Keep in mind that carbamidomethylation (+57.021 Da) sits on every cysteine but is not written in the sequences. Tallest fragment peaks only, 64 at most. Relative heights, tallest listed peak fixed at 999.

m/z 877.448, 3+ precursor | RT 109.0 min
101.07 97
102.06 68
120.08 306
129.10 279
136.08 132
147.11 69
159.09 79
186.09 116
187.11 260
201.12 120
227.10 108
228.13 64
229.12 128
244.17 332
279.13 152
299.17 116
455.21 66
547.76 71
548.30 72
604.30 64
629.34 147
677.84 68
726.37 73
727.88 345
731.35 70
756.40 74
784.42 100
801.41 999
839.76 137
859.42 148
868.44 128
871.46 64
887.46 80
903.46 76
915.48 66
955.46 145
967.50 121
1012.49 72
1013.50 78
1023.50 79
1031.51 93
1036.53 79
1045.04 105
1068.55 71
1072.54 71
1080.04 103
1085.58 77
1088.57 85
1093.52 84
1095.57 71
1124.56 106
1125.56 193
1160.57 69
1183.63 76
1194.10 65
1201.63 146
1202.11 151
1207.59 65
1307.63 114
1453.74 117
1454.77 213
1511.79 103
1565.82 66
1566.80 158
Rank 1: IDPELEKEIGAKFEEDLDAMLPK, 0.99
PTMs: none; Formula: C117H188N26O40S; Bonds covered: 12 of 22; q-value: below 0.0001; Neutral mass: 2629.322 Da
Annotated peaks:
m/z 102.06: imm(E)
m/z 120.08: imm(F)
m/z 129.10: y1-H2O
m/z 147.11: y1
m/z 201.12: a2
m/z 229.12: b2
m/z 244.17: y2
m/z 455.21: b4
m/z 726.37: PELEKE internal
m/z 801.41: y21(3+)
m/z 839.76: y22(3+)
m/z 871.46: prec-H2O(3+)
m/z 903.46: y16(2+)
m/z 967.50: y17(2+)
m/z 1013.50: y9-H2O
m/z 1023.50: y18-NH3(2+)
m/z 1031.51: y9
m/z 1036.53: b18(2+)
m/z 1080.04: y19-NH3(2+)
m/z 1088.57: y19(2+)
m/z 1124.56: b10
m/z 1160.57: y10
m/z 1194.10: b21(2+)
m/z 1201.63: y21(2+)
m/z 1307.63: y11
m/z 1453.74: b13-NH3

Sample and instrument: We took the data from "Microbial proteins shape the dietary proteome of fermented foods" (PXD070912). The enzyme used for digestion was trypsin. Fragmentation was carried out by HCD, with Orbitrap Exploris 480 as the instrument.